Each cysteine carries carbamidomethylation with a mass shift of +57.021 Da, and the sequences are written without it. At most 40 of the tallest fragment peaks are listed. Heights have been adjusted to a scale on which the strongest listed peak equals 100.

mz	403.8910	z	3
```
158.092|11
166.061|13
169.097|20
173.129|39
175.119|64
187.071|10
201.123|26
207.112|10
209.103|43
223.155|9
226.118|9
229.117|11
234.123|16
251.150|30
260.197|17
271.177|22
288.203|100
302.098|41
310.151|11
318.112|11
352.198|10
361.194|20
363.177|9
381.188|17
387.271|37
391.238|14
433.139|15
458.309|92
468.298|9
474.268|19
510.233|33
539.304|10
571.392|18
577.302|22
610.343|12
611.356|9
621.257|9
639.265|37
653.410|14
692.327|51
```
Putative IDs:
- HATAEEIAVLR, 99%
Calculated mass: 1208.6513 Da
Intensity explained: 48%
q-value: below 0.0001
Order not shown by the fragments: H1-A2
Explained peaks:
mz,ion
158.092,y1-NH3
175.119,y1
209.103,b2
271.177,y2-NH3
288.203,y2
310.151,b3
363.177,b4-H2O
381.188,b4
387.271,y3
458.309,y4
510.233,b5
571.392,y5
621.257,b6-H2O

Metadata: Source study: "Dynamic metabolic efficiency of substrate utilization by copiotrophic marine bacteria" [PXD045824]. Species listed for the study: Alteromonas macleodii and Ruegeria pomeroyi DSS-3. Sample details: strain: DSS-3; material: cells; medium: glucose + acetate. The peptides come from proteins digested with trypsin. The experiment used Orbitrap Fusion as its mass spectrometer.